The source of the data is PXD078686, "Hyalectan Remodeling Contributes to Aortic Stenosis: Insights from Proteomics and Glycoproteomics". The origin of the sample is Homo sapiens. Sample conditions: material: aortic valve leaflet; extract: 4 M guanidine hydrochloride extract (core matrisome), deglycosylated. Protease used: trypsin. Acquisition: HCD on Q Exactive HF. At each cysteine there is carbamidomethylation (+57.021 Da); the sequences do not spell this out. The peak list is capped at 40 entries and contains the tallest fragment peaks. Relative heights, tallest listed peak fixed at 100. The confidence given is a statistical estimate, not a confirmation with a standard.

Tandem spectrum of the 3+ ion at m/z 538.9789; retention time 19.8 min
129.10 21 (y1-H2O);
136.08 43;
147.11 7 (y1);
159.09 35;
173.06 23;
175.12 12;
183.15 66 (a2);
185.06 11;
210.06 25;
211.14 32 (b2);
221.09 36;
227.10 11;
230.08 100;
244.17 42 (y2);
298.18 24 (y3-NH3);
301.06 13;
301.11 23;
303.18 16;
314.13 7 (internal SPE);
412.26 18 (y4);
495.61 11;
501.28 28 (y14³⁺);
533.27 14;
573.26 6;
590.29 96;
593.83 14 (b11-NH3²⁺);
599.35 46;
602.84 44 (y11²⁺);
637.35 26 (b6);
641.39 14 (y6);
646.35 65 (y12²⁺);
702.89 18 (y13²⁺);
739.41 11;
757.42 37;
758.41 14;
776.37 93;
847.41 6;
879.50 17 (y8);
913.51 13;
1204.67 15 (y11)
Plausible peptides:
#1 IPLSPEVTHTKPAPK - 0.99
Modified residues: none
Precursor error: +0.5 ppm
Taxon: Homo sapiens
Order taken from the database: P5-E6, T8-H9, T10-K11, P12-A13
Likely also present: DGGAWGTEQR/2 at m/z 538.74, with 173.06: b2 | 175.12: y1 | 230.08: b3 | 301.11: b4 | 303.18: y2 | 533.27: y4 | 590.29: y5 | 776.37: y6 | 847.41: y7